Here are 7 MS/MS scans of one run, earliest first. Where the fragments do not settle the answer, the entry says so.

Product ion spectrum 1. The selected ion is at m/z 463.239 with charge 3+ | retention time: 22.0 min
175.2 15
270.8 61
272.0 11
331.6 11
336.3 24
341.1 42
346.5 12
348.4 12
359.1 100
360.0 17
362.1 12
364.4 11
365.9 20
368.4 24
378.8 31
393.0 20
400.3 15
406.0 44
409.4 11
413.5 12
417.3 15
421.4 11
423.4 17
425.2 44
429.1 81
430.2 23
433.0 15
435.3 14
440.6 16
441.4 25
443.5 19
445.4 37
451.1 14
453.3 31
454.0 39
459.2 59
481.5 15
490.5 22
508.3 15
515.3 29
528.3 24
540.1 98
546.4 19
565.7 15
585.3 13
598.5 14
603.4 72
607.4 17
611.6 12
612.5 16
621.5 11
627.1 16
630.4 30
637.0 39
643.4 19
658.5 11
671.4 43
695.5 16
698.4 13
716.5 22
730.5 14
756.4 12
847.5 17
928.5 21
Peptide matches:
  RHVM[Oxidation]MIGSPGTGK with an M+1 precursor [highly likely, 90%]
  RH[Oxidation]VMMIGSPGTGK with an M+1 precursor [less likely, 5%]
Elemental formula: C57H99N19O17S2
Monoisotopic mass: 1385.6908 Da
Share of listed intensity explained: 35%
Annotation (top candidate):
* 362.1 = y4+
* 459.2 = y5+
* 546.4 = y6+
* 603.4 = y7+
* 716.5 = y8+
* 359.1 = y8++
* 847.5 = y9+
* 540.1 = b4+
* 270.8 = b4++
* 671.4 = b5+
* 336.3 = b5++
* 393.0 = b6++
* 421.4 = b7++
* 928.5 = b8+

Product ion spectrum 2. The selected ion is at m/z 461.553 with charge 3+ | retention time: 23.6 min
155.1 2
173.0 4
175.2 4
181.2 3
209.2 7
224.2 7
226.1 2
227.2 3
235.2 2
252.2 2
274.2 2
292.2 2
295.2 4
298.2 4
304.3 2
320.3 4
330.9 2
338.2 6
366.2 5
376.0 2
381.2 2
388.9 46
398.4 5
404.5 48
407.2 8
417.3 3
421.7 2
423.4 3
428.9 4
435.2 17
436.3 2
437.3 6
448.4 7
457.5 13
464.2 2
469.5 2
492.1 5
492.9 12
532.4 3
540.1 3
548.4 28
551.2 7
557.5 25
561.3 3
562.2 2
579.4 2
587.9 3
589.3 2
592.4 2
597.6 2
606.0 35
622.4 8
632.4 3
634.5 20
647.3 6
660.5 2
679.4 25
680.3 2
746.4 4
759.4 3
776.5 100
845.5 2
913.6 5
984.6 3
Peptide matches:
  N[Deamidated]GPEAHPGANYVR [highly likely, 95%]
Elemental formula: C59H87N19O20
Monoisotopic mass: 1381.6375 Da
Share of listed intensity explained: 71%
Annotation:
* 175.2 = y1+
* 437.3 = y3+
* 622.4 = y5+
* 679.4 = y6+
* 776.5 = y7+
* 388.9 = y7++
* 913.6 = y8+
* 457.5 = y8++
* 984.6 = y9+
* 492.9 = y9++
* 557.5 = y10++
* 606.0 = y11++
* 404.5 = y11+++
* 634.5 = y12++
* 173.0 = b2+
* 548.4 = y10-H2O++
* 295.2 = b6-H2O++
* 680.3 = y6+ M+1

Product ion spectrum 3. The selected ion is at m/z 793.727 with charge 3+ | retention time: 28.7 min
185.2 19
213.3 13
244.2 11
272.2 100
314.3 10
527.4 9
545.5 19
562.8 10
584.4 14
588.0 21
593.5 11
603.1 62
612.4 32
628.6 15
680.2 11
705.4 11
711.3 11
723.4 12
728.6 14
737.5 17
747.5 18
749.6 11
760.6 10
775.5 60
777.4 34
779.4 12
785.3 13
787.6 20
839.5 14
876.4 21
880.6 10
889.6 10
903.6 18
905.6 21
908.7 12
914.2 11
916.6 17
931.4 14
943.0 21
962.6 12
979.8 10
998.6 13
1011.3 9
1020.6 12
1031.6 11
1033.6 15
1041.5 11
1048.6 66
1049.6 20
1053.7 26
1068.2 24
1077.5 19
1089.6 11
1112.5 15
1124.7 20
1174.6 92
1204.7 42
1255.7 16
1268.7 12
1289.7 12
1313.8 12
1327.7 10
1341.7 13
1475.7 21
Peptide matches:
  RAIASIYKGEDPGDLSSMENPK with an M+1 precursor [almost certain, 99%]
Elemental formula: C101H164N28O36S
Monoisotopic mass: 2377.1584 Da
Share of listed intensity explained: 46%
Annotation:
* 244.2 = y2+
* 705.4 = y6+
* 905.6 = y8+
* 1020.6 = y9+
* 1077.5 = y10+
* 1174.6 = y11+
* 1289.7 = y12+
* 1475.7 = y14+
* 612.4 = b6+
* 775.5 = b7+
* 903.6 = b8+
* 1089.6 = b10+
* 545.5 = b10++
* 1204.7 = b11+
* 603.1 = b11++
* 737.5 = b14++
* 1011.3 = b19++
* 1068.2 = b20++
* 728.6 = b14-H2O++
* 584.4 = a6+
* 747.5 = a7+
* 588.0 = y11++ or b17+++
* 680.2 = b13++ or y19+++
* 787.6 = parent-H2O+++

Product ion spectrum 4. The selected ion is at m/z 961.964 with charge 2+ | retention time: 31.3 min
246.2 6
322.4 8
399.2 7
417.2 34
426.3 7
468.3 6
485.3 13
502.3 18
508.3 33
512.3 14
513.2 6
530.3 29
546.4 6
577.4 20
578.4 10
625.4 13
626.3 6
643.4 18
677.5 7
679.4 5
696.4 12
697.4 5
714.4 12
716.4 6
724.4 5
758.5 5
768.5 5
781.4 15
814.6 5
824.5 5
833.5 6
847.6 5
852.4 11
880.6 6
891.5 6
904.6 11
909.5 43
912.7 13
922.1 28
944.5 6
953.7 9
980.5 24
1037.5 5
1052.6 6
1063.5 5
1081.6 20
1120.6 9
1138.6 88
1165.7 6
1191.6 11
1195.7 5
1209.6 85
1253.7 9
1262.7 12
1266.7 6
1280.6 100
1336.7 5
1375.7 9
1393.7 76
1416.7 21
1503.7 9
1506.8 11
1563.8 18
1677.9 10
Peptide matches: no reliable match

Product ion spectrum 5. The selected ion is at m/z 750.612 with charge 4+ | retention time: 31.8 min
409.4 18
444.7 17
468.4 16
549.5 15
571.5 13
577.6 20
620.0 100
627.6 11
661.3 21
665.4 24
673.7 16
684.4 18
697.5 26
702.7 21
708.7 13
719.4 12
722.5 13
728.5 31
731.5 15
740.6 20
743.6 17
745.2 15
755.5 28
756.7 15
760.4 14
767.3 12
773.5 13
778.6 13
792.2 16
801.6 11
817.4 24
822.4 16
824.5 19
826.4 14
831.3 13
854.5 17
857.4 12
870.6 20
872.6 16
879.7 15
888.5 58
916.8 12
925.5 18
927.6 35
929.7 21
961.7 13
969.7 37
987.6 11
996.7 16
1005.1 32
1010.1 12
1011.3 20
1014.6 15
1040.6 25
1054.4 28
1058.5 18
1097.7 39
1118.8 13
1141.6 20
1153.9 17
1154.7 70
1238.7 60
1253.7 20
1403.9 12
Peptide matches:
  TTDEKHISFIEDC[Carbamidomethyl]AIPPEHLPEYTR with an M+1 precursor [more likely than not, 70%]
Annotation:
* 665.4 = y5+
* 778.6 = y6+
* 1141.6 = y9+
* 571.5 = y9++
* 1238.7 = y10+
* 792.2 = y13++
* 824.5 = b14++
* 929.7 = b16++
* 760.4 = y6-H2O+
* 1154.7 = b10-H2O+
* 1403.9 = b24-H2O++
* 620.0 = y10++ or b16+++

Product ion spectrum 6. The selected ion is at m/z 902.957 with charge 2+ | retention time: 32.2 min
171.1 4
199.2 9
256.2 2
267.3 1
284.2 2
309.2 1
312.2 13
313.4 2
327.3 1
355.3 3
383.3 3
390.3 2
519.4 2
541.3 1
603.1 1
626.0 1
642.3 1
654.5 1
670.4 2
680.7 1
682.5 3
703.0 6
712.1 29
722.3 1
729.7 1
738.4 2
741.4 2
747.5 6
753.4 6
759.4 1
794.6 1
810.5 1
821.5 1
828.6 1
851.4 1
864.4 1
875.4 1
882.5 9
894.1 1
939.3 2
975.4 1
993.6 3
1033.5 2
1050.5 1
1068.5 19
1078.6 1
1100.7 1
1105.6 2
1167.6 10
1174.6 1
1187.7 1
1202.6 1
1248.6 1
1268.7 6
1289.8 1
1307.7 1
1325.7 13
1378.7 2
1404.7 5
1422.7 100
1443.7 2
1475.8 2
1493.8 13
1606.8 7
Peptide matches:
  VVLAPGTVE[Carbamidomethyl]EAYEQSR [more likely than not, 65%]
  VVLAPGTVEE[Carbamidomethyl]AYEQSR [less likely, 10%]
Annotation (top candidate):
* 390.3 = y3+
* 682.5 = y5+
* 753.4 = y6+
* 882.5 = y7+
* 1068.5 = y8+
* 1167.6 = y9+
* 1325.7 = y11+
* 1422.7 = y12+
* 712.1 = y12++
* 1493.8 = y13+
* 747.5 = y13++
* 1606.8 = y14+
* 199.2 = b2+
* 312.2 = b3+
* 383.3 = b4+
* 1404.7 = y12-H2O+
* 703.0 = y12-H2O++
* 171.1 = a2+
* 284.2 = a3+
* 355.3 = a4+

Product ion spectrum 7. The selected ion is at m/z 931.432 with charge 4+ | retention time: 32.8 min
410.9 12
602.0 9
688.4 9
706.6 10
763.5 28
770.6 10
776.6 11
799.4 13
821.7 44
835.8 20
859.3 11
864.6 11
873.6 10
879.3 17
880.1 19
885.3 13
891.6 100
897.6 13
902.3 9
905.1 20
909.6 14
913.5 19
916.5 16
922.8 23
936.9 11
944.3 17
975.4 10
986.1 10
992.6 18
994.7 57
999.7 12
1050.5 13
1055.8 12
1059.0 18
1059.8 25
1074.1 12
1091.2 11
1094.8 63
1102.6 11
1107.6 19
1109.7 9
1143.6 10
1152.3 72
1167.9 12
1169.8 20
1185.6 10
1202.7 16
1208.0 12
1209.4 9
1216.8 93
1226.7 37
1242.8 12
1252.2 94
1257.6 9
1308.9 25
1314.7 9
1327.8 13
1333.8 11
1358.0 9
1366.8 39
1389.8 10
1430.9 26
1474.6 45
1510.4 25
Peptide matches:
  DGLGGASFASEDLAEDAETEDRPAVQVGD[Carbamidomethyl]PYAEKR [about even, 45%]
  DGLGGASFASEDLAEDAETEDRPAVQVGDPYAE[Carbamidomethyl]KR [less likely, 15%]
  DGLGGASFASEDLAEDAETEDRPAVQVGDPYAEK[Carbamidomethyl]R [less likely, 5%]
Annotation (top candidate):
* 763.5 = y6+
* 1389.8 = y12+
* 944.3 = y16++
* 994.7 = y17++
* 1059.0 = y18++
* 706.6 = y18+++
* 1094.8 = y19++
* 1152.3 = y20++
* 1216.8 = y21++
* 1252.2 = y22++
* 1308.9 = y23++
* 1430.9 = y25++
* 1474.6 = y26++
* 776.6 = b9+
* 1107.6 = b12+
* 1167.9 = b23++
* 992.6 = y8+ or b11+
* 1202.7 = y10-NH3+ or b13-H2O+

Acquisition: Experimental condition: run type: fraction series; organism: Candidatus Nanohaloarchaeum antarcticus with Halorubrum lacusprofundi (enrichment co-culture); material: cells (whole cell protein extract); extract: SDS-PAGE gel slice, in-gel trypsin digest; fraction: gel slice 95-175 kDa. Digestion of the proteins employed trypsin. Note that the instrument was Orbitrap Fusion Lumos. MS2 resolution: low (0.5 m/z tolerance).